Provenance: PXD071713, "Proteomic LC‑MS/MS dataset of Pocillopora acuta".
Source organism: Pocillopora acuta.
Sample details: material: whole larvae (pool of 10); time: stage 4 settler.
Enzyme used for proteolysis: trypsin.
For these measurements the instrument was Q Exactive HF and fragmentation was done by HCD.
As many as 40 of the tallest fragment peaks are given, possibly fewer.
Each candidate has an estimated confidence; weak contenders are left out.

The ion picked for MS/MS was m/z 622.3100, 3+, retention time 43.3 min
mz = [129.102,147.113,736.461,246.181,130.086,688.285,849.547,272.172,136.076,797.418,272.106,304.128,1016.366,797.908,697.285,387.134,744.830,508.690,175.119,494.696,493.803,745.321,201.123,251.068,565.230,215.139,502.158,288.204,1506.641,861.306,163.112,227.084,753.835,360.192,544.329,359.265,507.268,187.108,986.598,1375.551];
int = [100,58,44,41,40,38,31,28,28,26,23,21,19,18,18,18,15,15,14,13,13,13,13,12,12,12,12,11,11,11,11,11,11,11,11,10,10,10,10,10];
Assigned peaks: 147.113 [y1 +K]; 246.181 [y2 +V]; 359.265 [y3 +I]; 736.461 [y6 +YTL]; 849.547 [y7 +L]; 986.598 [y8 +H]; 493.803 [y8++]; 544.329 [y9++ +T]; 797.418 [y13++]; 272.106 [b2 +C(+39.99)K]; 387.134 [b3 +D]; 502.158 [b4 +D]; 1016.366 [b8]; 508.690 [b8++]; 565.230 [b9++ +L]; 697.285 [b11++ +YT]; 1506.641 [b12 +L]; 753.835 [b12++]; 129.102 [y1-H2O]; 130.086 [y1-NH3]; 861.306 [b7-H2O]; 1375.551 [b11-H2O]; 688.285 [b11-H2O++]; 744.830 [b12-H2O++]; 745.321 [b12-NH3++]; 215.139 [internal-TL]; 136.076 [imm(Y)]
Likeliest peptide: C(+39.99)KDDEFTHLYTLIVK, favoured, 75%; anything else, outside chance, 25%